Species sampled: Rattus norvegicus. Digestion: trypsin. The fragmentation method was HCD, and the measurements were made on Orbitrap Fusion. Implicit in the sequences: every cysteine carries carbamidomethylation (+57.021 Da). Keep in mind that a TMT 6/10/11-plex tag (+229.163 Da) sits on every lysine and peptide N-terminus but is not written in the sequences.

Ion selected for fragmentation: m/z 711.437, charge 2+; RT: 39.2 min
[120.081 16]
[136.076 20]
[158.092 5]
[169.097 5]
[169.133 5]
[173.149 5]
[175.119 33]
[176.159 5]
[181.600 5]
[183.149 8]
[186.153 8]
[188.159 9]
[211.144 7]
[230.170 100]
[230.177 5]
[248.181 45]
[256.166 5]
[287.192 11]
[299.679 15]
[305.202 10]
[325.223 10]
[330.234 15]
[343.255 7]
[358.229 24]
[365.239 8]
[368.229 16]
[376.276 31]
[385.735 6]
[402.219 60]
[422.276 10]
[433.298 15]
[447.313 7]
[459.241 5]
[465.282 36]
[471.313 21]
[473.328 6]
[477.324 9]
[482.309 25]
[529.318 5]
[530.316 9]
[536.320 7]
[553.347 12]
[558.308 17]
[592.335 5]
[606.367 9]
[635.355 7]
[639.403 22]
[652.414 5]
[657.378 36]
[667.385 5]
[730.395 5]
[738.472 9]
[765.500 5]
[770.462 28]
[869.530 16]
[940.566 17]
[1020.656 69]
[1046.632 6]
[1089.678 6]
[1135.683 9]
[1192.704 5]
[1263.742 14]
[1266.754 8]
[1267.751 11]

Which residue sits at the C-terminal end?
The residue is arginine (R).

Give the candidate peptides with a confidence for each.
GDGVVLVAPPLR
Conf.: confident, 99%

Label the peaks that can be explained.
175.12 -> y1, 482.31 -> y4, 553.35 -> y5, 652.41 -> y6, 765.50 -> y7, 1020.66 -> y10, 1135.68 -> y11, 287.19 -> b1, 402.22 -> b2, 459.24 -> b3, 558.31 -> b4, 657.38 -> b5, 770.46 -> b6, 869.53 -> b7, 940.57 -> b8, 158.09 -> y1-17, 368.23 -> y3-17, 465.28 -> y4-17, 536.32 -> y5-17, 530.32 -> a4, 169.10 -> int AP, 183.15 -> int PL-28, 211.14 -> int PL, 256.17 -> int GVV, 230.17 -> cleaved tag